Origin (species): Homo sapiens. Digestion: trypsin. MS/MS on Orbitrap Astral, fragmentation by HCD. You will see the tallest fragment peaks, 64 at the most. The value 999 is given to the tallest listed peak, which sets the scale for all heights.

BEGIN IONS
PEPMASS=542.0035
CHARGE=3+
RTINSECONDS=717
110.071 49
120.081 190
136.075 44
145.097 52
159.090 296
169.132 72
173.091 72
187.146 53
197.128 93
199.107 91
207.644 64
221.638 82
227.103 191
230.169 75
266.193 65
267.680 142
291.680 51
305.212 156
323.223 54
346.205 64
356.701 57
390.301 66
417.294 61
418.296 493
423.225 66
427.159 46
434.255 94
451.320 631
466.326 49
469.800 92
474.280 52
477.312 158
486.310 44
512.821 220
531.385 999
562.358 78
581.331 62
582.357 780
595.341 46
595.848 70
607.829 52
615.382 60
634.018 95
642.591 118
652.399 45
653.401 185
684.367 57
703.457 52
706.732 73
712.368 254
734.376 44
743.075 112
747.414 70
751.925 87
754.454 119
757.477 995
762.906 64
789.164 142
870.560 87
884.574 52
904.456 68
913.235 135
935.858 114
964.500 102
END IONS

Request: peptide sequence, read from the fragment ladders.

A neutral mass of 1622.989 Da follows from the precursor at m/z 542.0035 with charge 3+.

Beginning at water plus a proton (19.018), read the y ions from the C-terminus:
y1 451.320: +432.302 = K(+304.21)
y2 582.357: +131.037 = M
y3 653.401: +71.044 = A
y4 754.454: +101.053 = T
What remains between the final y ion and the whole peptide (MH+)? 869.54 = an open gap

Reading from the N-terminal end, the b series starts at a proton (1.007):
b1 418.296: +417.289 = L/I with the terminal +304.21
b2 531.385: +113.089 = L/I
b4 757.477: +226.092 = a mass that would fit E + P
b5 870.560: +113.083 = L/I

These singly charged ions give only part of the sequence: [+304.2071]-LL[226.092]LTAMK[+304.2071]. L is written for L/I.

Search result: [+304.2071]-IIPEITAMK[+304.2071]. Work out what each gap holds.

226.092 Da is PE, whose residues add up to 226.095.
Calculated mass 1622.993 Da; observed 1622.989 Da.

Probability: 0.99
Peak assignments: internal-TA-CO (145.097), internal-TA (173.091), internal-PE-CO (199.107), internal-PE (227.103), y2 2+ (291.680), whole tag (305.212), a1 (390.301), b1 (418.296), y1 (451.320), b2 (531.385), y2 (582.357), y8-NH3 2+ (595.341), y3 (653.401), y4 (754.454), b4 (757.477), b5 (870.560)